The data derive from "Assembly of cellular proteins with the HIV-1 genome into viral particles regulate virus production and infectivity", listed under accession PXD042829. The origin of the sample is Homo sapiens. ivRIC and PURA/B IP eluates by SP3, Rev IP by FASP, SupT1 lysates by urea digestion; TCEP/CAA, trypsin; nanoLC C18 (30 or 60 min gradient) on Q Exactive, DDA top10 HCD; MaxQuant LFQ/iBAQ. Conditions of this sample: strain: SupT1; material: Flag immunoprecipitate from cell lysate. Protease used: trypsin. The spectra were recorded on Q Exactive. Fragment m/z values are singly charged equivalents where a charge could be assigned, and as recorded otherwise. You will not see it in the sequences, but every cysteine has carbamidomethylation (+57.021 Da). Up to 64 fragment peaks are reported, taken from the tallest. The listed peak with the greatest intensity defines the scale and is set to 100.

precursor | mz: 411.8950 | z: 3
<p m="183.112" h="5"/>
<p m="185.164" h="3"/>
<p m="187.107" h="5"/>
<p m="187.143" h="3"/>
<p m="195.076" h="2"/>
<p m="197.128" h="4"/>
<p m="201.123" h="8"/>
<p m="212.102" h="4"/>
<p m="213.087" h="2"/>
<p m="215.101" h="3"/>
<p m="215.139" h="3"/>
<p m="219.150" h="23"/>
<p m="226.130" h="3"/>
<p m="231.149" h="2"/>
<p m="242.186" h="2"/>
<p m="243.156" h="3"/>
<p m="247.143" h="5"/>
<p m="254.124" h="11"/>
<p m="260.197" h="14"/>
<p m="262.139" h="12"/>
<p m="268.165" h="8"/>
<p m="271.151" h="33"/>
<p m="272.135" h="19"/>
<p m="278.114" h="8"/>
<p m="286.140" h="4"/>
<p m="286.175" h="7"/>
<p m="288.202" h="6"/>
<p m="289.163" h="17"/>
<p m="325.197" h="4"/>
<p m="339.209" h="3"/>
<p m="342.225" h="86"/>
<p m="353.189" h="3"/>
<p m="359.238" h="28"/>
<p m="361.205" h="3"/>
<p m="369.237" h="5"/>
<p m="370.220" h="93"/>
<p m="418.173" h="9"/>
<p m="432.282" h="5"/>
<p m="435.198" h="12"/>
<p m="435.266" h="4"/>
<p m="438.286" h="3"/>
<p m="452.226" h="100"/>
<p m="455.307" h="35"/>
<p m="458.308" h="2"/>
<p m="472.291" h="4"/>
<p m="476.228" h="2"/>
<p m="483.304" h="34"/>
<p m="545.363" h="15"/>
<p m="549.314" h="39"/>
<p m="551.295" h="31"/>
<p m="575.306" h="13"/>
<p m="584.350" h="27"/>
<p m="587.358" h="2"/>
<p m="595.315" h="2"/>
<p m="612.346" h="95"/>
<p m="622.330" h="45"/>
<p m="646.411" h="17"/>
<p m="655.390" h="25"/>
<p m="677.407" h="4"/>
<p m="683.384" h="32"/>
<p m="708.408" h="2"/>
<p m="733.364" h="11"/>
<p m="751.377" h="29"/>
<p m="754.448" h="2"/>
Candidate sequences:
* RNVIEAVYNR (confidence 99%)
Theoretical neutral mass: 1232.6626 Da | Mass error: +0.5 ppm | Explained intensity: 72% | Backbone bonds with an ion: 7 of 9 | Protein: Protein phosphatase 1A (PPM1A, P35813) | Location: 355-364 | Protein's organism: Homo sapiens | Neutral mass: 1232.663 Da | Residues the ladder does not order: R1-N2, N9-R10
Fragment ions: 243.156 = a2, 254.124 = b2-NH3, 271.151 = b2, 272.135 = y2-NH3, 278.114 = internal YN, 289.163 = y2, 342.225 = a3, 353.189 = b3-NH3, 370.220 = b3, 435.198 = y3-NH3, 452.226 = y3, 455.307 = a4, 483.304 = b4, 551.295 = y4, 584.350 = a5, 595.315 = b5-NH3, 612.346 = b5, 622.330 = y5, 655.390 = a6, 683.384 = b6, 733.364 = y6-H2O, 751.377 = y6